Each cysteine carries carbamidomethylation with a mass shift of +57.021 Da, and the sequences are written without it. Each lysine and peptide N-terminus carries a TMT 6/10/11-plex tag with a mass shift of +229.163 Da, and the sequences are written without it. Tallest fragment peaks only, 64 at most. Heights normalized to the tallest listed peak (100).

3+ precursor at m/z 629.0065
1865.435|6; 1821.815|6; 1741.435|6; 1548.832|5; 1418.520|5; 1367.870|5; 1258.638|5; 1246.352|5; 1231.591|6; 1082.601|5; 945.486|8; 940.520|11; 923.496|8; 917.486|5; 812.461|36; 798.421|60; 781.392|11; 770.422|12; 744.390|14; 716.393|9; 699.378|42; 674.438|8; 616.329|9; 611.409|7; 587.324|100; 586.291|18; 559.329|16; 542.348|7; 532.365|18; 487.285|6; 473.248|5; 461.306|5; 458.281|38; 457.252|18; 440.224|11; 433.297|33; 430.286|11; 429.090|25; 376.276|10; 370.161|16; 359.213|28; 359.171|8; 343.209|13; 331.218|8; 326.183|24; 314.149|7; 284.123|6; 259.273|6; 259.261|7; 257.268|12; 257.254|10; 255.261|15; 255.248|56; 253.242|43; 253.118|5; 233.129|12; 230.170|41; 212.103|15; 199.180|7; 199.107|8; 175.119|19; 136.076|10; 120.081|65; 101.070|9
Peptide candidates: {"EVEPNFQLLENPAR": "99%"}
Modifications: only the fixed ones
Monoisotopic mass: 1883.9944 Da
Intensity explained: 60%
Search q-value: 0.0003
Protein: 26S proteasome non-ATPase regulatory subunit 1 (A0A3Q2E1T3)
Protein's organism: Cyprinodon variegatus
Precursor neutral mass: 1883.998 Da
Residues the ladder does not order: P4-N5, P12-A13
Matched peaks: Q immonium (101.070) | F immonium (120.081) | y1 (175.119) | int. PN (212.103) | cleaved tag (230.170) | y3-NH3 (326.183) | a1 (331.218) | y3 (343.209) | int. PNF (359.171) | b1 (359.213) | a2 (430.286) | y4-NH3 (440.224) | y4 (457.252) | b2 (458.281) | a3 (559.329) | y5 (586.291) | b3 (587.324) | y6 (699.378) | a5 (770.422) | b5-NH3 (781.392) | b5 (798.421) | y7 (812.461) | a6 (917.486) | y8-NH3 (923.496) | y8 (940.520) | b6 (945.486)

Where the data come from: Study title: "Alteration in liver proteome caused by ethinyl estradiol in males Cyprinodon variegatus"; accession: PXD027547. Derived from Cyprinodon variegatus. The sample was digested using trypsin. The data come from LTQ Orbitrap Elite.